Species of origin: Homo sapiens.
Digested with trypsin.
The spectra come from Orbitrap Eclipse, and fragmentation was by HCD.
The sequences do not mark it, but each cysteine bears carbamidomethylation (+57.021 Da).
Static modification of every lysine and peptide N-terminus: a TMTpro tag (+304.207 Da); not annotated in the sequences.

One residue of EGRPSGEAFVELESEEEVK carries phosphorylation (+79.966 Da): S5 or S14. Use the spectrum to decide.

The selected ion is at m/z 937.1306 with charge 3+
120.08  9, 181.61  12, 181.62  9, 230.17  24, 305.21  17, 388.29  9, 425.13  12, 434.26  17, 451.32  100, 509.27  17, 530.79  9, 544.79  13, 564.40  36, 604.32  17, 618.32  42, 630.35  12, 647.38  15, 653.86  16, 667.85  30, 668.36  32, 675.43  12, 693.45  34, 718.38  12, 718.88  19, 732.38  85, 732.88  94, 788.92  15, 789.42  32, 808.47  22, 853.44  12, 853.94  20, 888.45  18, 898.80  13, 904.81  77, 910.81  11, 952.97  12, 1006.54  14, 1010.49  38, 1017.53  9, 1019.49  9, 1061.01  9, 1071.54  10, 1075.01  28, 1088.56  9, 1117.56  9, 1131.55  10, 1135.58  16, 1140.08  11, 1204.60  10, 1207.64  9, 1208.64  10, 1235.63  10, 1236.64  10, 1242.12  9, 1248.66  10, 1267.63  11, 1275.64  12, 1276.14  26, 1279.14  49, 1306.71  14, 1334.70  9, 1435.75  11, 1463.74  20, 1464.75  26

The modification resides on S14; written in full, EGRPSGEAFVELES[Phospho]EEEVK. Putting the modification on S14 matches b9^2 at 618.32, b10^2 at 667.85 and b11^2 at 732.38; putting it on S5 does not.

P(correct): 0.99
Fragment annotation:
mz,ion
120.08,imm F
305.21,tag ion
434.26,b1
451.32,y1
509.27,b7^2
544.79,b8^2
618.32,b9^2
630.35,b3-NH3
647.38,b3
667.85,b10^2
668.36,b10^2 isotope
732.38,b11^2
732.88,b11^2 isotope
788.92,b12^2
808.47,y4
853.44,b13^2
853.94,b13^2 isotope
1006.54,y6-H3PO4
1017.53,b7
1071.54,b8-NH3
1088.56,b8
1135.58,y7-H3PO4
1207.64,a9
1208.64,a9 isotope
1235.63,b9
1236.64,b9 isotope
1248.66,y8-H3PO4
1306.71,a10
1334.70,b10
1435.75,a11
1463.74,b11
1464.75,b11 isotope